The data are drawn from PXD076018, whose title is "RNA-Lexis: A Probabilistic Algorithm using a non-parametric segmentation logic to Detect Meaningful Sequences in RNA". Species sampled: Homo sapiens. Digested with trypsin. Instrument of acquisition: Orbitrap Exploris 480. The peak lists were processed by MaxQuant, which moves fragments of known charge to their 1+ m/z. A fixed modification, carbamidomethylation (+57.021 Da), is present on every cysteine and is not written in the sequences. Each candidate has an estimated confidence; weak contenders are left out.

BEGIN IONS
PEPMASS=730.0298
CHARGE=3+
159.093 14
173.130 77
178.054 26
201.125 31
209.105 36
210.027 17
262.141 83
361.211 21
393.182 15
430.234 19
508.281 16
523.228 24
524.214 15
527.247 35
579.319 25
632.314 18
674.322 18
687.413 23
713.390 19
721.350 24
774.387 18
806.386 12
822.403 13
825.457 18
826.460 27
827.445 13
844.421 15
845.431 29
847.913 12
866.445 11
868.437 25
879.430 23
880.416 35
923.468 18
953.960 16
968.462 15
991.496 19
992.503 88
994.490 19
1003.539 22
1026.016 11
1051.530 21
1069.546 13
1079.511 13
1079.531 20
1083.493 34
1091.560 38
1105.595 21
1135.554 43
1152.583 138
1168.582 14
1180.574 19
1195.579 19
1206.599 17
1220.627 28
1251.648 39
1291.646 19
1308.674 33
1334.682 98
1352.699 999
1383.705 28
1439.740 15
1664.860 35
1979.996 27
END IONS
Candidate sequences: {"HAAENPGKYN[Deamidated]ILGTNTIMDK": "95%"}
Elemental formula: C94H150N26O32S; Precursor mass error: +2.1 ppm; Intensity explained: 18%; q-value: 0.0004; From protein: Heterogeneous nuclear ribonucleoprotein U (HNRNPU, Q00839); Location: 517-536; Precursor neutral mass: 2187.068 Da; Stretches of unproven order: A3-N5, P6-K8, N15-I17, D19-K20
Explained peaks: 262.141 -> y2 +DK, 393.182 -> y3 +M, 721.350 -> y6 +NTI, 822.403 -> y7 +T, 879.430 -> y8 +G, 992.503 -> y9 +L, 1105.595 -> y10 +I, 1220.627 -> y11 +N[Deamidated], 1383.705 -> y12 +Y, 1979.996 -> y18, 1026.016 -> y19^2 +A, 209.105 -> b2 +HA, 523.228 -> b5 +AEN, 968.462 -> b9, 1083.493 -> b10 +N[Deamidated], 1291.646 -> b12-H2O